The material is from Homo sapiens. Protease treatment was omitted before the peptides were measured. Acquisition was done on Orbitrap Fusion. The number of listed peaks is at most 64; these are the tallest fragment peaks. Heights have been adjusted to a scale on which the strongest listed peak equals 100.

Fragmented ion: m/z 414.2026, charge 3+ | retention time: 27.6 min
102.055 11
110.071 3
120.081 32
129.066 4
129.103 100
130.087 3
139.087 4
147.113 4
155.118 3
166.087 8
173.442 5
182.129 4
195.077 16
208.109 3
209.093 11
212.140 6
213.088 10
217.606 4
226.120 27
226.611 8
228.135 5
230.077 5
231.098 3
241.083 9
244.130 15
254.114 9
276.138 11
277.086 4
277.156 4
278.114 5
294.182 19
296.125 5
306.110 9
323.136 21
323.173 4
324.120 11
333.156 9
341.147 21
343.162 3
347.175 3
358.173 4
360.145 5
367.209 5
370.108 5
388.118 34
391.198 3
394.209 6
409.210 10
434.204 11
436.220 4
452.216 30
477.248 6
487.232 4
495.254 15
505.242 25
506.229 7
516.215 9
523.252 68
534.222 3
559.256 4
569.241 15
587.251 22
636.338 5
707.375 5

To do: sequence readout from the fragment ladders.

Precursor neutral mass is 1239.586 Da (m/z 414.2026, charge state 3+).

y series | from C-terminus | start H2O + H+ (19.018):
y1 166.087: +147.069 = F
y2 294.182: +128.095 = K
y3 409.210: +115.028 = D
y4 523.252: +114.042 = N
y5 636.338: +113.086 = L/I
y6 707.375: +71.037 = A
From the last y ion to the whole peptide (MH+): 533.22 = a stretch that the mass alone does not identify

That gives <533.22>ALNDKF; these steps do not settle the rest. Read L as L or I.

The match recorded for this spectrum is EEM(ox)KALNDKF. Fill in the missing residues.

Gap 533.22 -> EEM(ox)K (533.216)
The whole peptide comes to 1239.581 Da, against 1239.586 measured.

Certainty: almost certain
Identified fragments: a1 = 102.055, immonium F = 120.081, y1 = 166.087, a2 = 231.098, b2-H2O = 241.083, y2-NH3 = 277.156, y2 = 294.182, int LND = 343.162, int M(ox)KA = 347.175, int NDK = 358.173, b3-H2O = 388.118, y3-H2O = 391.198, y3 = 409.210, y4-H2O = 505.242, y4-NH3 = 506.229, b4-H2O = 516.215, y4 = 523.252, b4 = 534.222, b5-H2O = 587.251, y5 = 636.338, y6 = 707.375